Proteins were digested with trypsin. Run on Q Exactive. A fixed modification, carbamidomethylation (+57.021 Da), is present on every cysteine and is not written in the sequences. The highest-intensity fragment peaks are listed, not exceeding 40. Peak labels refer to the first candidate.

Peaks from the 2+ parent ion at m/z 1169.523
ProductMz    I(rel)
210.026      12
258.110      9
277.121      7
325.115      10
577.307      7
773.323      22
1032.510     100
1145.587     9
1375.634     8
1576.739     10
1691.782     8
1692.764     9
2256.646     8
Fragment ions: 258.110 (internal-EQ) | 277.121 (b2) | 577.307 (y5) | 1032.510 (y9) | 1145.587 (y10) | 1375.634 (y12) | 1576.739 (y14) | 1691.782 (y15)
Assignment: FEAGELDSNDDIPTEQMADLK
Probability: 0.90
Mods: none; Molecular formula: C98H152N24O40S; Monoisotopic mass: 2337.0318 Da; Matched intensity: 73%; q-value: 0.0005; Observed mass: 2337.031 Da